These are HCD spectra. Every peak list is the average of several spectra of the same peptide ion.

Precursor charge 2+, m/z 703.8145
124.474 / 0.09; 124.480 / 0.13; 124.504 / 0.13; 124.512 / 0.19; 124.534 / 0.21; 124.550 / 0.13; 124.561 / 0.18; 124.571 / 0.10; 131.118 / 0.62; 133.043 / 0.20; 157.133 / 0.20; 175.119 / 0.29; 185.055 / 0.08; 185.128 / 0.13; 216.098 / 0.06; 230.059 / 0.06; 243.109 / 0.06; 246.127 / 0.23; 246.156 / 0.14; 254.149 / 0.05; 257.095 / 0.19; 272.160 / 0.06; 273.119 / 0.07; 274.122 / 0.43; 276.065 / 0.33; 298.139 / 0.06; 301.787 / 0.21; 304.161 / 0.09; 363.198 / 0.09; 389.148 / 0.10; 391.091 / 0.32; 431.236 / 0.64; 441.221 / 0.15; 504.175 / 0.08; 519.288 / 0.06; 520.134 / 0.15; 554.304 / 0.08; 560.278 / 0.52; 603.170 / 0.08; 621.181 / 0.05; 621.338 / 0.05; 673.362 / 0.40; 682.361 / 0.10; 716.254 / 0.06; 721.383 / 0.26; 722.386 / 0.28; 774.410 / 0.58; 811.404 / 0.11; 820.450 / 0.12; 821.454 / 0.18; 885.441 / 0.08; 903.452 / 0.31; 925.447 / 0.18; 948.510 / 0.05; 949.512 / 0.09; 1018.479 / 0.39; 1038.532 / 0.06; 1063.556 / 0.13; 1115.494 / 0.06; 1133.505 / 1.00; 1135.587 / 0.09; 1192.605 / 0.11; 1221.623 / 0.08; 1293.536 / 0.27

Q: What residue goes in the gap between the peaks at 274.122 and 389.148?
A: It works out to 115.026, which fits aspartate (D) (residue mass 115.027).

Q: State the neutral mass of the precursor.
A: Take the m/z, subtract 1.00728, multiply what remains by 2, and you get 1405.614 Da.

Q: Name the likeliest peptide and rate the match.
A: IC(cam)DDETLEGQAR
Conf.: very high, 99%
Other possibilities: nothing close

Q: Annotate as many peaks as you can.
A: imm(C(cam)) = 133.043; y1 = 175.119; a2 = 246.127; y2 = 246.156; b2 = 274.122; internal C(cam)D = 276.065; b3 = 389.148; internal C(cam)DD = 391.091; y4 = 431.236; b4 = 504.175; internal C(cam)DDE = 520.134; y5 = 560.278; y6 = 673.362; b6-H2O = 716.254; y7 = 774.410; y8-H2O = 885.441; y8 = 903.452; y9 = 1018.479; y10-H2O = 1115.494; y10 = 1133.505; y11 = 1293.536

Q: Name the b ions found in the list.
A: b2, b3 and b4.

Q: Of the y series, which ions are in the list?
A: y1, y2, y4, y5, y6, y7, y8, y9, y10 and y11.

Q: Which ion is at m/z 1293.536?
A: mz=1293.536; ion=y11; description=the last 11 residues (CDDETLEGQAR), charge 1+

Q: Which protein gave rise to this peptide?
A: Glutathione-regulated potassium-efflux system ancillary protein KefF (kefF, P0A754), residues 150 to 161.